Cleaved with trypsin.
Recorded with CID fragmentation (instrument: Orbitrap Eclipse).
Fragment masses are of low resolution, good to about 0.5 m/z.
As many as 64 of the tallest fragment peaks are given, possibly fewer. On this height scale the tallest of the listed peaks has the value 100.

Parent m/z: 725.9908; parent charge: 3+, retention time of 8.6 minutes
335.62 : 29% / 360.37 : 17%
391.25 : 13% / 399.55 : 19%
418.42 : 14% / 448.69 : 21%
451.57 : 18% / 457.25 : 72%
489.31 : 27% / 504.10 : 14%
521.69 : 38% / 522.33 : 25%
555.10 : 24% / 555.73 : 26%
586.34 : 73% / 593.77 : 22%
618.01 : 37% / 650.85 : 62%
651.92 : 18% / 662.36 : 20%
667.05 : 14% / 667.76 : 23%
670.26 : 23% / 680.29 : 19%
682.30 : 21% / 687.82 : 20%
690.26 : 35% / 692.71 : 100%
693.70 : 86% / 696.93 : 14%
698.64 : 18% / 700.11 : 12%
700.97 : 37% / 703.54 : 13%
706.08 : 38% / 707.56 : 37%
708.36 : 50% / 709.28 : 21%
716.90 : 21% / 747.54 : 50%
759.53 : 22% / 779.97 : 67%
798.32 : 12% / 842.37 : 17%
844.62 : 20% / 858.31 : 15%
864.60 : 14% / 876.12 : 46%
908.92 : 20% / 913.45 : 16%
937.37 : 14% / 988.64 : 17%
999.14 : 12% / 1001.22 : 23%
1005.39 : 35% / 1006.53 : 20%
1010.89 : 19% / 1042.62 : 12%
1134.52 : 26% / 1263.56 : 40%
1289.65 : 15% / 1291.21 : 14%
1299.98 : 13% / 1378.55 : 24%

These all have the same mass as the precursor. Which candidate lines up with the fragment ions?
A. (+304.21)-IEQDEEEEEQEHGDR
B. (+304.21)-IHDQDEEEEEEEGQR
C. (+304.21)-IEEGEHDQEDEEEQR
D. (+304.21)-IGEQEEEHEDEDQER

Answer: B

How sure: 0.99
Peak assignments:
- 360.37: y(3)
- 418.42: b(1)
- 457.25: b(5)++
- 489.31: y(4)
- 521.69: b(6)++
- 586.34: b(7)++
- 650.85: b(8)++
- 670.26: b(3)
- 690.26: y(11)++
- 747.54: y(6)
- 779.97: b(10)++
- 798.32: b(4)
- 844.62: b(11)++
- 908.92: b(12)++
- 913.45: b(5)
- 937.37: b(13)++
- 1005.39: y(8)
- 1006.53: y(8) M+1
- 1042.62: b(6)
- 1134.52: y(9)
- 1263.56: y(10)
- 1378.55: y(11)